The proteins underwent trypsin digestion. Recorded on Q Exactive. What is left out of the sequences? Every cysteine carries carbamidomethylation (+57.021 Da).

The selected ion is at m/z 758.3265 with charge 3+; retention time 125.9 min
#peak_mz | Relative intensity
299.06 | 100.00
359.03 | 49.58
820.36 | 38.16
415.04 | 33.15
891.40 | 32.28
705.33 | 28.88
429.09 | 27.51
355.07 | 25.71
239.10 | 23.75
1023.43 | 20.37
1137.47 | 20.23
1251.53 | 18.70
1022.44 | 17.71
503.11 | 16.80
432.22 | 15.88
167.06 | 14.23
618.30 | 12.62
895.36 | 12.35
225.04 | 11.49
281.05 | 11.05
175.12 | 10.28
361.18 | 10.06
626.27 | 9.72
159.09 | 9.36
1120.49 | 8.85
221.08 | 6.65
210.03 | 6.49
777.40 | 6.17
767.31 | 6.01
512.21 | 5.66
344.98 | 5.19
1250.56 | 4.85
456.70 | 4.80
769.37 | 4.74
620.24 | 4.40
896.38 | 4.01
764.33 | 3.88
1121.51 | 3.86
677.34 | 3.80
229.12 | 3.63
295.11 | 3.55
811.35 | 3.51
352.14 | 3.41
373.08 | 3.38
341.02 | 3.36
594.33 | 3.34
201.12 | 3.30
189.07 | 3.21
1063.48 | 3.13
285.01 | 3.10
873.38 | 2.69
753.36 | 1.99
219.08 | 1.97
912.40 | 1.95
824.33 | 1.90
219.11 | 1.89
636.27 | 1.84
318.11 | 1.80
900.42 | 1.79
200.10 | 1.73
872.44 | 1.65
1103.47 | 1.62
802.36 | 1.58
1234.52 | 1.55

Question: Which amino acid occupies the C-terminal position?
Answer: Arginine, i.e. R.

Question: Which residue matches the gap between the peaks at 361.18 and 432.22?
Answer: The gap amounts to 71.04; the matching residue is alanine (A) at residue mass 71.04.

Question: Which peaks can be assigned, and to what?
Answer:
y1 +R 175.12
y3 +GE 361.18
y4 +A 432.22
y5 +W 618.30
y6 +S 705.33
y7 +D 820.36
y8 +A 891.40
y9 +M 1022.44
y10 +D 1137.47
y11 +L 1250.56
b2 +MG 189.07
b3 +Y 352.14
b5 +MH 620.24
b6 +F 767.31
b7 +G 824.33
b8 +A 895.36
b9 +Q 1023.43
b9++ 512.21
b11 +LD 1251.53
b11++ 626.27
y7-H2O 802.36
y8-H2O 873.38
b11-NH3 1234.52
internal-AQ 200.10
internal-LD-CO 201.12
internal-LD 229.12
internal-DMA 318.11
immonium W 159.09

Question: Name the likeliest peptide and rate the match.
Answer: MGYMHFGAQLDMADSWAGER
P(correct): 99%
Also possible: none

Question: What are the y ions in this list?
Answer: y1, y3, y4, y5, y6, y7, y8, y9, y10 and y11.

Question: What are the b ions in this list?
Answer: b2, b3, b5, b6, b7, b8, b9 and b11.

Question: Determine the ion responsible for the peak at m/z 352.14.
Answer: Peak at m/z 352.14, assigned b3: the first 3 residues (MGY), charge 1+.